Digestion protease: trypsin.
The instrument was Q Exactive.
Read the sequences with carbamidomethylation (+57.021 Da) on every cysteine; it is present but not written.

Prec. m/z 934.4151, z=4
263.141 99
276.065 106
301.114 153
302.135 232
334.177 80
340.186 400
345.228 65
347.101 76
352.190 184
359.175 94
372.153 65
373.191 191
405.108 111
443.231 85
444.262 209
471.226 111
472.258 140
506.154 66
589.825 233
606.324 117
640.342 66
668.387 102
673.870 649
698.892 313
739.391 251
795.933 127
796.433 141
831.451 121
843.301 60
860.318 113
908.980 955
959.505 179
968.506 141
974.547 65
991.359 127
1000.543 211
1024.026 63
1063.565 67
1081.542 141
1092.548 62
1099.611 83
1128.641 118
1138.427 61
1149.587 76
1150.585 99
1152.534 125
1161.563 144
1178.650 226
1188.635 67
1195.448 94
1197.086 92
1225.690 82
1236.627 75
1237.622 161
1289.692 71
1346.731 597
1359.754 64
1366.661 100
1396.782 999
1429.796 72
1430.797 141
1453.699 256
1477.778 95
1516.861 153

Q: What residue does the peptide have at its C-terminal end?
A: Arginine, symbol R.

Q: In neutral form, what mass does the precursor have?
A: First m/z − 1.00728, then × 4: 3733.631 Da.

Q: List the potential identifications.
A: DQGAGDQGMMFGFACDETPELMPAPIHYAHAITR 99%

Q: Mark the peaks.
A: 668.387 = y6, 831.451 = y7, 968.506 = y8, 1178.650 = y10, 589.825 = y10++, 1346.731 = y12, 673.870 = y12++, 1477.778 = y13, 739.391 = y13++, 795.933 = y14++, 908.980 = y16++, 606.324 = y16+++, 959.505 = y17++, 1024.026 = y18++, 1081.542 = y19++, 1161.563 = y20++, 1197.086 = y21++, 301.114 = b3, 372.153 = b4, 860.318 = b9, 991.359 = b10, 1138.427 = b11, 1195.448 = b12, 843.301 = b9-NH3, 276.065 = int. CD, 340.186 = int. PEL, 347.101 = int. ACD, 405.108 = int. CDE, 471.226 = int. PELM, 506.154 = int. CDET, 796.433 = y14++ isotope

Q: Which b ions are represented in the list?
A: b3, b4, b9, b10, b11 and b12.

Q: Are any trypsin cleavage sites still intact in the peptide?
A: The peptide contains none.

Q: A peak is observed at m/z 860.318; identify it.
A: The signal at m/z 860.318 corresponds to b9, namely the first 9 residues (DQGAGDQGM), charge 1+.

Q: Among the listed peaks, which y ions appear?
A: y6, y7, y8, y10, y12, y13, y14, y16, y17, y18, y19, y20 and y21.